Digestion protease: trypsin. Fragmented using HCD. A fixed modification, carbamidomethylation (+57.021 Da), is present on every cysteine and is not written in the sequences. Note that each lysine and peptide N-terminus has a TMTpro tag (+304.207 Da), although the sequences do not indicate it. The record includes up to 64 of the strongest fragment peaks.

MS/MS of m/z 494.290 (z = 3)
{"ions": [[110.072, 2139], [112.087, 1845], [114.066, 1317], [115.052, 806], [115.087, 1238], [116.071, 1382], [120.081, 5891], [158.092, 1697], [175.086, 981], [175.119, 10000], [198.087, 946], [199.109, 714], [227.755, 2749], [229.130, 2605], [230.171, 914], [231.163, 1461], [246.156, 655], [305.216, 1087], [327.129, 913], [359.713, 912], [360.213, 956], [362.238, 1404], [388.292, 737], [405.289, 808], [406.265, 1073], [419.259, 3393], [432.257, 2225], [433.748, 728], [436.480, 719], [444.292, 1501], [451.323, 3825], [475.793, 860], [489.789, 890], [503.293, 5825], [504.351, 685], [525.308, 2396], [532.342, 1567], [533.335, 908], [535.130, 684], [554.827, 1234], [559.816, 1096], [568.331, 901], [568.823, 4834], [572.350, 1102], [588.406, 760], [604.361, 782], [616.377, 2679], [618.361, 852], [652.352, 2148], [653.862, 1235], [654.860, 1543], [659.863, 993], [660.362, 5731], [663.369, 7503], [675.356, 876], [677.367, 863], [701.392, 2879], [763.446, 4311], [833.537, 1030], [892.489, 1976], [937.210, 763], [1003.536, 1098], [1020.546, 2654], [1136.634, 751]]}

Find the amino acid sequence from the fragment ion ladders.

The precursor appears at m/z 494.290 with charge 3+; its neutral mass is 1479.848 Da.

Reading from the C-terminal end, the y series starts at water plus a proton (19.018):
y1 175.119: +156.101 = R
y2 246.156: +71.037 = A
y4 432.257: +186.101 = maybe S + V; order not shown
y5 503.293: +71.036 = A
y6 616.377: +113.084 = L/I
y7 763.446: +147.069 = F
y8 892.489: +129.043 = E
y9 1020.546: +128.057 = Q
Mass difference, last y ion to MH+: 460.31 = R with the terminal +304.21

Sequence with mass gaps: RQEFLA[gap 186.101]AR. I and L are not distinguished.

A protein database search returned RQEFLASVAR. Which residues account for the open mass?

SV accounts for the 186.101 gap (calc. 186.100).
Its calculated mass is 1479.848 Da, and the precursor gives 1479.848.

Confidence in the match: near certain
Fragment annotation: 175.119 y_1, 120.081 imm F, 503.293 y_5, 568.823 b_7^2+, 763.446 y_7, 701.392 b_3-NH3, 616.377 y_6, 1020.546 y_9, 229.130 y_2-NH3, 525.308 b_6^2+, 432.257 y_4, 892.489 y_8, 112.087 imm R-NH3, 158.092 y_1-NH3, 231.163 b_1^2+, 572.350 b_2-NH3, 559.816 b_7-H2O^2+, 305.216 cleaved tag, 359.713 b_3^2+, 489.789 b_5^2+, 618.361 b_8^2+, 1136.634 b_7, 246.156 y_2